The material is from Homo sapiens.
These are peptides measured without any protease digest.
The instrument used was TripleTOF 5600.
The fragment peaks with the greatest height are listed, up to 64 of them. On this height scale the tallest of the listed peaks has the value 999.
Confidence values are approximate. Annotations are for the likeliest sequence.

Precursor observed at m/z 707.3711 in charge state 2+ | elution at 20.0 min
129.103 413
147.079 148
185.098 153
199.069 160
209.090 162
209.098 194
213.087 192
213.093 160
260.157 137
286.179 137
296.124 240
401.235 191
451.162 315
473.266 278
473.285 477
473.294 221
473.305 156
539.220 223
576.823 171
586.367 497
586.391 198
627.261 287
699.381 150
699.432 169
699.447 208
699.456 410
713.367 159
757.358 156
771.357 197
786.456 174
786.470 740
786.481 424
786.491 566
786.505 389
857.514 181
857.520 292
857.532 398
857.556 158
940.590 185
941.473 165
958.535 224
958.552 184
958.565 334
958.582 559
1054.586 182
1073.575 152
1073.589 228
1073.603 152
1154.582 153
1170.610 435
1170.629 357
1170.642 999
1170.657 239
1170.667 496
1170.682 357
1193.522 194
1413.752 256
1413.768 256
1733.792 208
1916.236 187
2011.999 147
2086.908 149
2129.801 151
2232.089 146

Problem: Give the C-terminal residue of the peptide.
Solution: Q (glutamine).

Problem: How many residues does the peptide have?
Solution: Its length is 13 residues.

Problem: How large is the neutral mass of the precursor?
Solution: Computed: 1412.728 Da. Method: (m/z − 1.00728) × 2.

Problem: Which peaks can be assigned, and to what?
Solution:
| m/z | ion |
|---|---|
| 1170.642 | y11 |
| 586.367 | y5 |
| 473.285 | y4 |
| 786.481 | y7 |
| 958.565 | y9 |
| 857.520 | y8 |
| 1073.589 | y10 |
| 539.220 | b5-H2O |
| 699.447 | y6 |
| 576.823 | y11-H2O++ |
| 941.473 | b9 |
| 1154.582 | b11 |
| 147.079 | y1 |
| 260.157 | y2 |

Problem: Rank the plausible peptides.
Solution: ENPDTASLLGRIQ - 0.99

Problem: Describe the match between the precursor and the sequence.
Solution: The calculated m/z equals 707.3703; accordingly, the error equals +1.2 ppm.

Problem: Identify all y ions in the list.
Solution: y1, y2, y4, y5, y6, y7, y8, y9, y10 and y11.